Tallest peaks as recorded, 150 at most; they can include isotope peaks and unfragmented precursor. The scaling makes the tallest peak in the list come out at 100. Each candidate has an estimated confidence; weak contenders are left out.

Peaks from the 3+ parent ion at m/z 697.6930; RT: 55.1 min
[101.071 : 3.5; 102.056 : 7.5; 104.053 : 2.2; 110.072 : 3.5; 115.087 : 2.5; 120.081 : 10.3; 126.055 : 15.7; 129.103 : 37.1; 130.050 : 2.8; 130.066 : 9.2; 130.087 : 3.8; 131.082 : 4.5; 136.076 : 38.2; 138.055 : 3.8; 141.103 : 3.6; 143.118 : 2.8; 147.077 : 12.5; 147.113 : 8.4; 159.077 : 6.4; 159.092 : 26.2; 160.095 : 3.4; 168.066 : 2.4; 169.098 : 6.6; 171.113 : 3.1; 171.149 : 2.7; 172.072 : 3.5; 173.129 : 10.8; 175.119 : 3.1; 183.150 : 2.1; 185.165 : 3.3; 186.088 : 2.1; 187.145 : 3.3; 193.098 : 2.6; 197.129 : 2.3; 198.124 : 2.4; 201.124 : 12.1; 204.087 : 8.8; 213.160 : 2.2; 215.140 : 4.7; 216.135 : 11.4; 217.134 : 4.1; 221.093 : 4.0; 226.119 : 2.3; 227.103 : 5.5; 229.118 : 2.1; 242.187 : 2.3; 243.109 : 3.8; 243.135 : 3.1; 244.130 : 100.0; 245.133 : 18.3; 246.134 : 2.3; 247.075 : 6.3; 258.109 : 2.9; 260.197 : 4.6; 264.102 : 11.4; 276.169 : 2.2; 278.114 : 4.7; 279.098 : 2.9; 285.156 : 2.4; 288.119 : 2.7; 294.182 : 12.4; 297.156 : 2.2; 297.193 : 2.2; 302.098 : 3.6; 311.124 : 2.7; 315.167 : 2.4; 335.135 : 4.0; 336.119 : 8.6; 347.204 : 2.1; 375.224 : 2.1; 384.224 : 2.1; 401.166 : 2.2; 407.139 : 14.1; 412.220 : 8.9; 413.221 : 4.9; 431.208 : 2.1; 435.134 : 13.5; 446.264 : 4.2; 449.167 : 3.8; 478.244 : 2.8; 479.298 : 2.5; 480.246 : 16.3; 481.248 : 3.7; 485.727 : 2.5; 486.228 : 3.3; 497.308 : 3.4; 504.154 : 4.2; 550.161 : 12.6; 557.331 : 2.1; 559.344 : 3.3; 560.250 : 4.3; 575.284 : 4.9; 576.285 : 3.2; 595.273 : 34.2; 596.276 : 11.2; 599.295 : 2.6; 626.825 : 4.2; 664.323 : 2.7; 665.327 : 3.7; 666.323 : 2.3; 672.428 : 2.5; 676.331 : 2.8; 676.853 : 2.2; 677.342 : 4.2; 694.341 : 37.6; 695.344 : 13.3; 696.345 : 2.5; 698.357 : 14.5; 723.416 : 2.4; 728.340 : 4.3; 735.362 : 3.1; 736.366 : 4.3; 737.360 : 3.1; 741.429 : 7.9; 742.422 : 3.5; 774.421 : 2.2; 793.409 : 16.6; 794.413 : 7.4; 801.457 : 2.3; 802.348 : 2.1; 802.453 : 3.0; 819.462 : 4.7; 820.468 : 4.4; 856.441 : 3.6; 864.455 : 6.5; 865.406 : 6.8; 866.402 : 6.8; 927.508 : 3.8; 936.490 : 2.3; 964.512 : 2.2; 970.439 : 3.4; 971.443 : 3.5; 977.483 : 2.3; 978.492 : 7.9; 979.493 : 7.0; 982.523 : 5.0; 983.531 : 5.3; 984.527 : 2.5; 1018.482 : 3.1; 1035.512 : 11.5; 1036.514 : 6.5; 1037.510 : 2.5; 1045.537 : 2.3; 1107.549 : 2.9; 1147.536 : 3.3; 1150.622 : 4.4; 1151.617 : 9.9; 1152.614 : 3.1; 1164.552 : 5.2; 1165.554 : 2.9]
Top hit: ISKPAPFWEGNAVVN[Deamidated]GEFK
ID confidence: confident
Chemical formula: C98H143N23O28 | Precursor error: +4.7 ppm | Intensity explained: 40% | Bond coverage: 13 of 18 | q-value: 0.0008
Fragment ions:
y6	694.341
y1-H2O	129.103
y5	595.273
imm. W	159.092
y7	793.409
y4	480.246
y6 iso1	695.344
y2	294.182
b2	201.124
y10	1035.512
y5 iso1	596.276
a2	173.129
imm. F	120.081
y1	147.113
b7	741.429
y9	978.492
imm. E	102.056
y7 iso1	794.413
y9 iso1	979.493
y8	864.455
y10 iso1	1036.514
y11	1164.552
int. PAPF	413.221
int. PFWE	560.250
int. PAPFWE	728.340
y1-NH3	130.087
int. GNA	243.109
b8	927.508
int. N[Deamidated]GEF	449.167
y4 iso1	481.248
int. N[Deamidated]GE	302.098
imm. W iso1	160.095
b5	497.308
y11-NH3	1147.536
y10-NH3	1018.482
y11 iso1	1165.554
y6-H2O	676.331
int. PAPFW	599.295
y6 iso2	696.345
y10 iso2	1037.510
b5-H2O	479.298
int. NAV	285.156
b7-H2O	723.416
int. KPA	297.193
int. VN[Deamidated]GE	401.166
y2-H2O	276.169
int. PFW	431.208
int. SKPA	384.224

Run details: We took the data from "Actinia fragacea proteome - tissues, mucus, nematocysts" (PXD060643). Sample origin: Actinia fragacea. Sample conditions: extract: SDT buffer protein extract, trypsin digest. enzyme=trypsin. Precursors were fragmented using HCD; instrument: Q Exactive HF.